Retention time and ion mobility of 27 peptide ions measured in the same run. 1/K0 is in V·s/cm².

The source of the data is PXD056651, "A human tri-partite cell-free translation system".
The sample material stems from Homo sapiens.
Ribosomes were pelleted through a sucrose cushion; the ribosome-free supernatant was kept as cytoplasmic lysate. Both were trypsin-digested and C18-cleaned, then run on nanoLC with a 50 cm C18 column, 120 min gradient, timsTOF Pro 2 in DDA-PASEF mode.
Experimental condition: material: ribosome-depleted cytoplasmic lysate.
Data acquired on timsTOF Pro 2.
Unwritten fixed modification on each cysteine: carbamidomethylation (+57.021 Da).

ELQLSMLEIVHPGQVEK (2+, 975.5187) RT 88.8 min; 1/K0 = 1.212
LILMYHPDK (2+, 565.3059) RT 50.9 min; 1/K0 = 0.906
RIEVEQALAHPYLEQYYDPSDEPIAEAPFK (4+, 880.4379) RT 90.0 min; 1/K0 = 1.092
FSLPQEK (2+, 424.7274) RT 41.6 min; 1/K0 = 0.776
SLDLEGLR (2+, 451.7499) RT 58.4 min; 1/K0 = 0.827
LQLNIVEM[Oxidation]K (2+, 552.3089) RT 59.4 min; 1/K0 = 0.884
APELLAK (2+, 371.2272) RT 25.3 min; 1/K0 = 0.718
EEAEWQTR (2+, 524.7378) RT 21.3 min; 1/K0 = 0.819
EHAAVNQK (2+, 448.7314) RT 2.9 min; 1/K0 = 0.756
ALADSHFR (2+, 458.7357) RT 19.5 min; 1/K0 = 0.832
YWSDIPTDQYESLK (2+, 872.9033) RT 71.8 min; 1/K0 = 1.069
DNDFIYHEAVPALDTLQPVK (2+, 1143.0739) RT 92.1 min; 1/K0 = 1.246
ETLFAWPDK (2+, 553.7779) RT 76.9 min; 1/K0 = 0.871
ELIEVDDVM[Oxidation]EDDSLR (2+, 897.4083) RT 70.0 min; 1/K0 = 1.096
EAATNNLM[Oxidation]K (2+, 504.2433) RT 12.0 min; 1/K0 = 0.807
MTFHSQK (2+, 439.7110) RT 10.2 min; 1/K0 = 0.787
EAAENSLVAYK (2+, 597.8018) RT 35.5 min; 1/K0 = 0.887
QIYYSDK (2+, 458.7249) RT 19.9 min; 1/K0 = 0.794
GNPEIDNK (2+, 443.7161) RT 11.4 min; 1/K0 = 0.768
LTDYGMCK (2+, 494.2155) RT 26.4 min; 1/K0 = 0.811
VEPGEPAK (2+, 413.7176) RT 11.5 min; 1/K0 = 0.718
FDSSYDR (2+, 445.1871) RT 17.9 min; 1/K0 = 0.748
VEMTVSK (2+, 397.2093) RT 19.7 min; 1/K0 = 0.735
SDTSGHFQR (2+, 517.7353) RT 9.4 min; 1/K0 = 0.833
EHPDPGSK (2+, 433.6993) RT 7.6 min; 1/K0 = 0.743
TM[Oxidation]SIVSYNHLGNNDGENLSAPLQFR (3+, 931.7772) RT 76.6 min; 1/K0 = 0.993
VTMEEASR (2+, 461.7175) RT 15.3 min; 1/K0 = 0.783